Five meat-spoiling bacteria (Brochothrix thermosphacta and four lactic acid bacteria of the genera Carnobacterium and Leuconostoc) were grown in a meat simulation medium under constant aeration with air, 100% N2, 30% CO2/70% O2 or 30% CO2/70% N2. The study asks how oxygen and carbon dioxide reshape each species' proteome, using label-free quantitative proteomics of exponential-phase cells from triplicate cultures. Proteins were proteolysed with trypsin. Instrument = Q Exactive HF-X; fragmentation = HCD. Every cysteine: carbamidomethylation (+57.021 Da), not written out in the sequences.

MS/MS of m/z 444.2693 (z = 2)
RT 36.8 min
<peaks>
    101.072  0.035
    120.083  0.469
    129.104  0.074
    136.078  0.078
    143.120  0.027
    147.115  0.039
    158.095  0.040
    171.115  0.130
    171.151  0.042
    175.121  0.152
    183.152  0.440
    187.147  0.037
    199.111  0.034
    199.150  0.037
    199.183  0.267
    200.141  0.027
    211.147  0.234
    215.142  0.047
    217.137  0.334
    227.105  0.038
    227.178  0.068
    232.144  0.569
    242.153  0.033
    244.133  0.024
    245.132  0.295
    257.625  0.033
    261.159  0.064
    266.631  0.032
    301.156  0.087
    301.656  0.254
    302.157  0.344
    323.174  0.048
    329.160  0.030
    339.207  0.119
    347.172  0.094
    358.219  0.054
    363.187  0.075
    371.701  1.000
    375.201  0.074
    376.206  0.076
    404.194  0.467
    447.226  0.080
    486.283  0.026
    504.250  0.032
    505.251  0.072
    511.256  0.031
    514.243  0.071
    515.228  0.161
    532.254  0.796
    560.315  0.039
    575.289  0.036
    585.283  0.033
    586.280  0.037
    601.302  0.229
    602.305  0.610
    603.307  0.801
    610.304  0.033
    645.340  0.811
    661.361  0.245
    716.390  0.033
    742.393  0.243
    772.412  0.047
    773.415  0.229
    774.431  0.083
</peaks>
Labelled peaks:
y(1)-18: 129.104
y(1): 147.115
a(2): 199.183
b(2): 227.178
y(3)-17: 301.156
y(4): 447.226
y(5): 560.315
y(6): 661.361
Putative IDs:
  LITLENGK (prob. 0.45)
  LITIENGK (prob. 0.45)
The I/L forms fit the peaks equally well.
Neutral mass: 886.524 Da